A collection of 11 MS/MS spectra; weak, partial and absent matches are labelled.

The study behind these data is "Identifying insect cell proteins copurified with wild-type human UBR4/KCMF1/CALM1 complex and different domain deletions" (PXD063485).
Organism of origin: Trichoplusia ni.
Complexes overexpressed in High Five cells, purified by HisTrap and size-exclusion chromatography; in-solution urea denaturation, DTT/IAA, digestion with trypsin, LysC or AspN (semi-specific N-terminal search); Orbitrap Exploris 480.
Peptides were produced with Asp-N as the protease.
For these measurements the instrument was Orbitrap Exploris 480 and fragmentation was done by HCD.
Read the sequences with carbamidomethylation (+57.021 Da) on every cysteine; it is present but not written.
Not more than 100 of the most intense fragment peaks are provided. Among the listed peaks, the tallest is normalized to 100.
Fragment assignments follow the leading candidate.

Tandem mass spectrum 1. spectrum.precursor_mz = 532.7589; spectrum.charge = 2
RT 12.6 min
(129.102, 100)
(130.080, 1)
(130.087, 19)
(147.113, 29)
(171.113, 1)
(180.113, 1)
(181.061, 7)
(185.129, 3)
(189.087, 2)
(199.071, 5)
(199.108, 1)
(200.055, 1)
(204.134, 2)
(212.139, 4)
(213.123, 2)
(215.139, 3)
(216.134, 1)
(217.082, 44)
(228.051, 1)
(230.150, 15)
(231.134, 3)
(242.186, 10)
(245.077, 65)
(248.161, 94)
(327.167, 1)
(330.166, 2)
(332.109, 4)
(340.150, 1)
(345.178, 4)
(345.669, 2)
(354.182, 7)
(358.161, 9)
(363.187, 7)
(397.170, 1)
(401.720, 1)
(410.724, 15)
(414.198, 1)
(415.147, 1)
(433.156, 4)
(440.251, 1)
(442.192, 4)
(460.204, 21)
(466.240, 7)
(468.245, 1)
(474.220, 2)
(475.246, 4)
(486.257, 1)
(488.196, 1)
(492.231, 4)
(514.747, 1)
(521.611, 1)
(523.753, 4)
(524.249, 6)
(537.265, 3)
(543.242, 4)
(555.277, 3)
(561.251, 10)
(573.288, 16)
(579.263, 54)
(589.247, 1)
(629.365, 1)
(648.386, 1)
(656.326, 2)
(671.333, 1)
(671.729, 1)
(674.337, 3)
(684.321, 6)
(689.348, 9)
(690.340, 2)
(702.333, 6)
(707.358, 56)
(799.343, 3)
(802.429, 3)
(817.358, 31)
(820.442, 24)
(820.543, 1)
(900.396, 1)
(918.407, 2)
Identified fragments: 147.113 is y1 +K, 248.161 is y2 +T, 363.187 is y3 +D, 492.231 is y4 +E, 579.263 is y5 +S, 707.358 is y6 +K, 354.182 is y6^2, 820.442 is y7 +I, 410.724 is y7^2, 475.246 is y8^2 +E, 245.077 is b2 +DE, 358.161 is b3 +I, 486.257 is b4 +K, 573.288 is b5 +S, 702.333 is b6 +E, 817.358 is b7 +D, 918.407 is b8 +T, 129.102 is y1-H2O, 130.087 is y1-NH3, 230.150 is y2-H2O, 231.134 is y2-NH3, 345.178 is y3-H2O, 474.220 is y4-H2O, 561.251 is y5-H2O, 689.348 is y6-H2O, 345.669 is y6-NH3^2, 802.429 is y7-H2O, 401.720 is y7-H2O^2, 466.240 is y8-H2O^2, 340.150 is b3-H2O, 468.245 is b4-H2O, 555.277 is b5-H2O, 684.321 is b6-H2O, 799.343 is b7-H2O, 900.396 is b8-H2O, 217.082 is a2, 330.166 is a3, 674.337 is a6, 523.753 is prec-H2O^2, 524.249 is prec-NH3^2, 216.134 is KS internal, 242.186 is IK internal, 332.109 is SED internal, 433.156 is SEDT internal, 460.204 is KSED internal
Candidates, best first:
- DEIKSEDTK	secure, 99%
Mods: none
Precursor error: -0.1 ppm

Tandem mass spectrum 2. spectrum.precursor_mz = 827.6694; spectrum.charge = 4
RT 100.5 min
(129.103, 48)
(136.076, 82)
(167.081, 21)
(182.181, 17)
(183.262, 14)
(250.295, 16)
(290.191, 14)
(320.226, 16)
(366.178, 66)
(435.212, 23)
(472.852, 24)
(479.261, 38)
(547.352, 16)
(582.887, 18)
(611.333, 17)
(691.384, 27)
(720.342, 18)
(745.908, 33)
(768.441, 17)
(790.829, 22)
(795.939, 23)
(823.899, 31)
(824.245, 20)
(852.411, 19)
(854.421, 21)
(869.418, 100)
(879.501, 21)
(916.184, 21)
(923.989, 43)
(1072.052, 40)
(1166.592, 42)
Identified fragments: 869.418 is y7, 435.212 is y7^2, 1166.592 is y10 +PSL, 366.178 is b3 +DLH, 479.261 is b4 +L, 879.501 is b8, 745.908 is b14^2, 923.989 is b18-H2O^2, 691.384 is PLEHTL internal, 136.076 is Imm-Y
Candidates, best first:
- DLHLSTVLPRAGETVSSTYNPSLPLEHTLC	uncertain, 60%

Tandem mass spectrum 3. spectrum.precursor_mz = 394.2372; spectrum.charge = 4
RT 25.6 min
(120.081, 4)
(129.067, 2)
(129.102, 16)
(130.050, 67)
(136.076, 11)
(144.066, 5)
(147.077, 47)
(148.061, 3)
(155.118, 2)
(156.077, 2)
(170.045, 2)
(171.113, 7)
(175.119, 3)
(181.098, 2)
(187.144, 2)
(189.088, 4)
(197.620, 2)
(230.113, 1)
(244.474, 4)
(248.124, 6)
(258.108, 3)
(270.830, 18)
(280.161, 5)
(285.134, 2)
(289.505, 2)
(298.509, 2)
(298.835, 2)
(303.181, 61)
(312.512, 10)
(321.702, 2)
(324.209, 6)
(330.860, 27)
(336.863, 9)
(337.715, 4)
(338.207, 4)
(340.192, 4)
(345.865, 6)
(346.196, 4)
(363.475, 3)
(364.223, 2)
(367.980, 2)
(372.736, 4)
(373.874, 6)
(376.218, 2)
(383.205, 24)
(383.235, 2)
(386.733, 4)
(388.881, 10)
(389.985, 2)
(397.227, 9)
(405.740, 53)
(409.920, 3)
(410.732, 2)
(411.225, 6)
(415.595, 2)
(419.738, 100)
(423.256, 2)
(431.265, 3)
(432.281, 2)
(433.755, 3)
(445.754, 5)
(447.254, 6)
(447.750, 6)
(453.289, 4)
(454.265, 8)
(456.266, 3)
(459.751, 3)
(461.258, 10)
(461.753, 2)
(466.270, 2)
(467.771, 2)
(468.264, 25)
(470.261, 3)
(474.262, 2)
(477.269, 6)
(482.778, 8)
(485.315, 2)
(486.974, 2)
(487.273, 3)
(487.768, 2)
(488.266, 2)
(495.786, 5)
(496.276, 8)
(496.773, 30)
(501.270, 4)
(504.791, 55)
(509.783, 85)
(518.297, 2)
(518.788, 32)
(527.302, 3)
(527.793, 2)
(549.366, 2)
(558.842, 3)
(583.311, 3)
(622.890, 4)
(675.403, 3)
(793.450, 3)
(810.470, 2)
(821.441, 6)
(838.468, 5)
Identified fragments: 148.061 is y1 +E, 558.842 is y9^2, 622.890 is y10^2 +K, 415.595 is y10^3, 453.289 is y11^3 +L, 486.974 is y12^3 +T, 130.050 is y1-H2O, 189.088 is a2, 389.985 is prec-NH3^4
Candidates, best first:
- DTLKSRIKKEKVE	probable, 90%
Mods: none
Precursor error: -0.1 ppm

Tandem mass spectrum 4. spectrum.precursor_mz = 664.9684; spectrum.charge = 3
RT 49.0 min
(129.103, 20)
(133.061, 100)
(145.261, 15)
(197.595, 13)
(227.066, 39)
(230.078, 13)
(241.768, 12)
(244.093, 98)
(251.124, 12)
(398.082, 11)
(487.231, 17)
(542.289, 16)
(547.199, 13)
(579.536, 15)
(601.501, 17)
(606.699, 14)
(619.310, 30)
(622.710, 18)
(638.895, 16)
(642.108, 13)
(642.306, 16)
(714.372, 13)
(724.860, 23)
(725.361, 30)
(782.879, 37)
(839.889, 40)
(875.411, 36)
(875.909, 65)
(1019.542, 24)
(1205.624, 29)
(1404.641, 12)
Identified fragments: 1019.542 is y10, 1205.624 is y11 +W, 724.860 is y14^2 +GGE, 839.889 is y16^2 +DD, 875.411 is y17^2 +A, 244.093 is b2 +DQ, 227.066 is b2-NH3, 230.078 is DGG internal, 725.361 is y14^2 iso1, 875.909 is y17^2 iso1
Candidates, best first:
- DQADDGGEWETVRKGAATS	probable, 90%
Mods: none
Precursor error: +0.6 ppm
Species: Trichoplusia ni

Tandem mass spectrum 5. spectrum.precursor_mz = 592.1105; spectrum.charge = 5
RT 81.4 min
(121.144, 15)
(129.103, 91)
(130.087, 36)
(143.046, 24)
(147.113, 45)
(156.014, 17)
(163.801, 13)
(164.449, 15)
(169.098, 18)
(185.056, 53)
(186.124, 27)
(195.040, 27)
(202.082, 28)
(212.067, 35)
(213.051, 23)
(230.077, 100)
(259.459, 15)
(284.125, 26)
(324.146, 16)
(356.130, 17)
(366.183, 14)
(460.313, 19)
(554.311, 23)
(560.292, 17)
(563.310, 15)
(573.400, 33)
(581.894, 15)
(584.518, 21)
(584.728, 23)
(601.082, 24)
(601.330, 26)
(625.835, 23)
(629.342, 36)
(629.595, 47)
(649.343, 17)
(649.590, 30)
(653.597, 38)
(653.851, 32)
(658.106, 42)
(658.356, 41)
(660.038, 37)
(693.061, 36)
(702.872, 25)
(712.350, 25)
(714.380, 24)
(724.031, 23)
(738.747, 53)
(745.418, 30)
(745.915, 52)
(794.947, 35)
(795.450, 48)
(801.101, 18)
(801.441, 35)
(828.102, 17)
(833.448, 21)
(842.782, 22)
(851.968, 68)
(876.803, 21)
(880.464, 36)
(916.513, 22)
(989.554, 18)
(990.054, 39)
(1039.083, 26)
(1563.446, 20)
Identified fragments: 147.113 is y1 +K, 460.313 is y4 +LSL, 573.400 is y5 +L, 745.418 is y12^2, 794.947 is y13^2 +V, 851.968 is y14^2 +N, 989.554 is y16^2 +FK, 660.038 is y16^3, 1039.083 is y17^2 +V, 693.061 is y17^3, 738.747 is y18^3 +H, 876.803 is y21^3 +NNW, 230.077 is b2 +DN, 129.103 is y1-H2O, 130.087 is y1-NH3, 212.067 is b2-H2O, 213.051 is b2-NH3, 202.082 is a2, 745.915 is y12^2 iso1, 795.450 is y13^2 iso1, 990.054 is y16^2 iso1
Candidates, best first:
- DNVNNWHVFKNVCERTQNKLLSLK	probable, 90%
Mods: only the fixed ones
Precursor error: +0.8 ppm
Species: Trichoplusia ni

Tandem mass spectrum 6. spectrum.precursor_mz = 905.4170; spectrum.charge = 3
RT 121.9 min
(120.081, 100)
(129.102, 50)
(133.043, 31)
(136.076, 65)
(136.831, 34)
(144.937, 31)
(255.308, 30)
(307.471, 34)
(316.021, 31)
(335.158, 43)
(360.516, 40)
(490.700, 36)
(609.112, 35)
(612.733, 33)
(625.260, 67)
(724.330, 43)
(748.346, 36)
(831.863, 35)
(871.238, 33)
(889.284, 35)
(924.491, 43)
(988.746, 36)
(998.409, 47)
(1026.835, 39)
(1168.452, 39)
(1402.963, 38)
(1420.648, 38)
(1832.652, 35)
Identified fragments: 335.158 is y4, 625.260 is b6, 724.330 is b7 +V, 998.409 is b9 +NC, 490.700 is b9-H2O^2, 120.081 is Imm-F, 133.043 is Imm-C(cam), 136.076 is Imm-Y
Candidates, best first:
- DAHTAEVNCLSFNPYSEFILATGSA	uncertain, 60%

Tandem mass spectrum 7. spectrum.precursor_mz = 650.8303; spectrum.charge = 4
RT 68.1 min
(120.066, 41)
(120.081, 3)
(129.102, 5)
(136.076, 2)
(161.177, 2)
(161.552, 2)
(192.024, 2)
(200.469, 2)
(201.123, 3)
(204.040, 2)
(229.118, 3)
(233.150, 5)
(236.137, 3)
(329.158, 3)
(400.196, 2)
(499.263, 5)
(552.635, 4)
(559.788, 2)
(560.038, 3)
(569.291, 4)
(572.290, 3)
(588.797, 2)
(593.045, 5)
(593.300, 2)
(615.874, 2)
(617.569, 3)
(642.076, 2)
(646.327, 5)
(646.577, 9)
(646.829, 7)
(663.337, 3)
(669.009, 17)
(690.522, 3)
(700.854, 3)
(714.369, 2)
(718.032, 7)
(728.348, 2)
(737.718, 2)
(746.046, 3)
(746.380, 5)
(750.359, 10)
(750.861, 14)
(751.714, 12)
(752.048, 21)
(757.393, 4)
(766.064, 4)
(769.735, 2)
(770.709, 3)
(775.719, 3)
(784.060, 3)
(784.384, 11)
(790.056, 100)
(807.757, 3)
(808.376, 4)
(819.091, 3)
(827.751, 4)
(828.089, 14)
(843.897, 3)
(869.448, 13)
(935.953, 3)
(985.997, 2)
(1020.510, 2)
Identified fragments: 120.066 is y1 +T, 233.150 is y2 +L, 329.158 is b3 +DGR, 400.196 is b4 +A, 499.263 is b5 +V, 869.448 is b9, 552.635 is b15^3, 669.009 is b18^3 +AYD, 718.032 is b19^3 +F, 751.714 is b20^3 +T, 790.056 is b21^3 +D, 827.751 is b22^3 +L, 646.327 is prec-H2O^4, 646.577 is prec-NH3^4, 201.123 is DL-CO internal, 229.118 is DL internal, 120.081 is Imm-F, 136.076 is Imm-Y, 646.829 is prec-NH3^4 iso1, 752.048 is b20^3 iso1
Candidates, best first:
- DGRAVLAADTHHRVRAYDFTDLT	secure, 99%
Mods: none
Precursor error: +1.1 ppm
Species: Trichoplusia ni

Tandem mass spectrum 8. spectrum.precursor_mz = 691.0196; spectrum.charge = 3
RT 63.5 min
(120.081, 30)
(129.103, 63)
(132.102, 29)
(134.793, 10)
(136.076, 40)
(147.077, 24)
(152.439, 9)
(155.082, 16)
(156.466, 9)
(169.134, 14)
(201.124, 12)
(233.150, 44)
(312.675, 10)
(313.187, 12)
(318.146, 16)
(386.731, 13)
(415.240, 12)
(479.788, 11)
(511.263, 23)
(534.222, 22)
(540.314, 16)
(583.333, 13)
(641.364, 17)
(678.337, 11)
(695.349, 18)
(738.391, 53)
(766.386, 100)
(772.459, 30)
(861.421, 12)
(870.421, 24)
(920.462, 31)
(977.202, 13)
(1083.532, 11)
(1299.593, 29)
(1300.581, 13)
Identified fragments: 132.102 is y1 +L, 233.150 is y2 +T, 772.459 is y7, 386.731 is y7^2, 511.263 is b5, 695.349 is b7 +PS, 766.386 is b8 +A, 920.462 is b10 +PG, 1083.532 is b11 +Y, 1299.593 is b13 +TD, 870.421 is b17^2, 861.421 is b17-H2O^2, 738.391 is a8, 155.082 is PG internal, 201.124 is VT internal, 313.187 is PSK internal, 318.146 is PGY internal, 534.222 is PGYTD internal, 540.314 is PSKQV internal, 641.364 is PSKQVT internal, 136.076 is Imm-Y
Candidates, best first:
- DRAPAPSAPGYTDPSKQVTL	probable, 90%
Mods: none
Precursor error: -0.6 ppm
Species: Trichoplusia ni

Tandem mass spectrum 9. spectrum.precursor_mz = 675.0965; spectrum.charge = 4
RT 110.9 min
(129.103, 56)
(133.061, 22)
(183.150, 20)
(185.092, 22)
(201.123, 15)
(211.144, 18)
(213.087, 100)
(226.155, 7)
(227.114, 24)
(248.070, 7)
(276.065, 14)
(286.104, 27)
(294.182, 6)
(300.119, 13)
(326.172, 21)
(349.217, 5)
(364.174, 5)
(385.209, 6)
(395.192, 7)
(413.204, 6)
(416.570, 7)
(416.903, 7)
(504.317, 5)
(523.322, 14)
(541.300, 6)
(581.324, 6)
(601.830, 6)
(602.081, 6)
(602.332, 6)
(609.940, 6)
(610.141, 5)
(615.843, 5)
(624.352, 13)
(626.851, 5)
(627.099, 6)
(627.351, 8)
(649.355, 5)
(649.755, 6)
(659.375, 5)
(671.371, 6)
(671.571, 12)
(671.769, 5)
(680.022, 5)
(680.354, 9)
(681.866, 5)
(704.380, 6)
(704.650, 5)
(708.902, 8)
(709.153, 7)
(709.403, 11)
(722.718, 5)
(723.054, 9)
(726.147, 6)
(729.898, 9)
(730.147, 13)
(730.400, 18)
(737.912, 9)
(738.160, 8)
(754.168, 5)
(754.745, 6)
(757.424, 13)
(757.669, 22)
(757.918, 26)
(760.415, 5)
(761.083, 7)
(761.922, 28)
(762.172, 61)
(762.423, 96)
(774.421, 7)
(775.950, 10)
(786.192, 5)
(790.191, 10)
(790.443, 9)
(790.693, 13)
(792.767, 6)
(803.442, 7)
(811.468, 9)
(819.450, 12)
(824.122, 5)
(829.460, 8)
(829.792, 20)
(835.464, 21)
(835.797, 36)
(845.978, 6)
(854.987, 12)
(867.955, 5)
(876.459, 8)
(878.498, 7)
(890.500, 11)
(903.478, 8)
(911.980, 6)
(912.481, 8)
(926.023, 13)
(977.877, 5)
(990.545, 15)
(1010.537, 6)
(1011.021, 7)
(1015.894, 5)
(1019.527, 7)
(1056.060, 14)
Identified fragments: 227.114 is y2 +HA, 364.174 is y3 +H, 775.950 is y14^2, 811.468 is y15^2 +A, 854.987 is y16^2 +S, 890.500 is y17^2 +A, 926.023 is y18^2 +A, 990.545 is y19^2 +E, 1056.060 is y20^2 +M, 704.380 is y20^3, 774.421 is y22^3 +PL, 276.065 is b2 +DC, 845.978 is y16-H2O^2, 248.070 is a2
Candidates, best first:
- DCTPLMEAASAGHVDIVRLLIAHHA	probable, 90%
Mods: only the fixed ones
Precursor error: +1.6 ppm
Species: Trichoplusia ni

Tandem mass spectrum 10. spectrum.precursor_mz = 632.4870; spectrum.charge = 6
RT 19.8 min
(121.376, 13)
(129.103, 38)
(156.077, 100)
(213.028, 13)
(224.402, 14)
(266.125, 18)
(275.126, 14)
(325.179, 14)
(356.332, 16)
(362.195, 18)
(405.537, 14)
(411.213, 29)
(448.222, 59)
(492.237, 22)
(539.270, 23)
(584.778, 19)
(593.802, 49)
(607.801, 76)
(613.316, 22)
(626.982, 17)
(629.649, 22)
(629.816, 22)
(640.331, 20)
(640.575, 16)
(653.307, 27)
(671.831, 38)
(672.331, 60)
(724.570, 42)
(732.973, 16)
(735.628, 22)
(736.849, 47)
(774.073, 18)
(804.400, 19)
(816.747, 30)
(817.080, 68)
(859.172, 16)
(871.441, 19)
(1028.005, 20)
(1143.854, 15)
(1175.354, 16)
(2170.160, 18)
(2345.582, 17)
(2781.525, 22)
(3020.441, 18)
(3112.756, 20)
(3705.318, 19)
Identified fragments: 156.077 is y1 +H, 736.849 is y12^2, 1028.005 is y17^2, 816.747 is y21^3, 613.316 is y31^6, 362.195 is b6^2, 539.270 is b9^2 +EPQ, 607.801 is b10^2 +H, 405.537 is b10^3, 671.831 is b11^2 +Q, 448.222 is b11^3, 804.400 is b14^2 +PPA, 275.126 is y2-H2O, 629.649 is prec-NH3^6, 629.816 is prec-NH3^6 iso1, 672.331 is b11^2 iso1, 817.080 is y21^3 iso1
Candidates, best first:
- DRKPPEEPQHQPPAKPEKVEPAHNHQHTEKHH	probable, 90%
Mods: none
Precursor error: +4.0 ppm
Species: Trichoplusia ni

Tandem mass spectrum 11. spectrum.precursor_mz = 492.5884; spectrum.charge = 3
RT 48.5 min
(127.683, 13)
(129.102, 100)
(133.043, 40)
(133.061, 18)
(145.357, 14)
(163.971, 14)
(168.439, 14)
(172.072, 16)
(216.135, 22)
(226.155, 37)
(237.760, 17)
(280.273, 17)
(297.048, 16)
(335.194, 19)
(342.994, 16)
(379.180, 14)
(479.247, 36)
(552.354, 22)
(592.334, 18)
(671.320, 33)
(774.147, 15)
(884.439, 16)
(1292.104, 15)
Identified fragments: 335.194 is y3 +SKT, 479.247 is y5 +GS, 592.334 is y6 +L, 671.320 is b6, 884.439 is b8 +VN, 552.354 is PKIVN internal, 133.043 is Imm-C(cam)
Candidates, best first:
- DGCPKIVNLGSSKT	probable, 90%
Mods: only the fixed ones
Precursor error: -1.1 ppm
Species: Trichoplusia ni